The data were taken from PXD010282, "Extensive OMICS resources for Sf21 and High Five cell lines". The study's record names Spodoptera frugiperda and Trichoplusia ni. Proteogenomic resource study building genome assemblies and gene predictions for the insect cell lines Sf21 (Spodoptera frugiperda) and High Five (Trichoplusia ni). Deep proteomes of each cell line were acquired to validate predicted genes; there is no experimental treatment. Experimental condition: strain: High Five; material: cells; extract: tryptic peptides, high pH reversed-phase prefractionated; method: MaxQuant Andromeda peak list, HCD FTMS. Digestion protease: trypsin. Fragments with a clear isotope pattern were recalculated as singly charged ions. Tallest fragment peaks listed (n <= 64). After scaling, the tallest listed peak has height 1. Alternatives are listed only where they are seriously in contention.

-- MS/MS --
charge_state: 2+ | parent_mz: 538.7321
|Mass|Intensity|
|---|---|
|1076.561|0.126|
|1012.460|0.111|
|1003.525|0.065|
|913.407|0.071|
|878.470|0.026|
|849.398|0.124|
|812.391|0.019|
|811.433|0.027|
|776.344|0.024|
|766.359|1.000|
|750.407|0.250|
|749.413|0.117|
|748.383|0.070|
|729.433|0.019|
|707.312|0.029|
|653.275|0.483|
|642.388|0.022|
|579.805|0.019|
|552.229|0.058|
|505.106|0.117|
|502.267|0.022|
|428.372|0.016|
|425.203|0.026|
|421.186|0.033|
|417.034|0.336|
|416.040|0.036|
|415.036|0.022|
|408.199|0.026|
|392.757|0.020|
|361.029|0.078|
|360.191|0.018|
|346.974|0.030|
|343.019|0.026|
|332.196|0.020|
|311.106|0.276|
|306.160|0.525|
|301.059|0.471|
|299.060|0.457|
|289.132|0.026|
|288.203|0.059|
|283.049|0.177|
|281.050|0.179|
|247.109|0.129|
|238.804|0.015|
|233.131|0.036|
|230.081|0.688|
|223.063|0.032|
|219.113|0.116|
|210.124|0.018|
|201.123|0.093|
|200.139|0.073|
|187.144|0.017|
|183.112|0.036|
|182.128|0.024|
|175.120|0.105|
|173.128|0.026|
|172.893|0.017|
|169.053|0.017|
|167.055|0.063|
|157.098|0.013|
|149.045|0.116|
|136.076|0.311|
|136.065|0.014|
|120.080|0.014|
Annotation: 136.076 = imm(Y), 175.120 = y1+, 247.109 = b2-CH4SO+, 289.132 = y2-NH3+, 306.160 = y2+, 311.106 = b2+, 360.191 = b3-CH4SO+, 421.186 = y3+, 552.229 = y4+, 653.275 = y5+, 707.312 = b6-CH4SO+, 766.359 = y6+, 849.398 = y7-CH4SO+
Best candidate: YM(ox)ITMDMR
Match confidence: 99%
Mods: oxidation on M2 | Chemical formula: C44H73N11O14S3 | Calculated monoisotopic mass: 1075.4501 Da | Error: -0.4 ppm | Cleavages seen: 6 of 7 | Protein match: 60 kDa SS-A/Ro ribonucleoprotein homolog (LOC113494479, A0A7E5VK22) | Position in protein: 394-401 | Observed mass: 1075.450 Da | Order not fixed by the main ion series: Y1-M2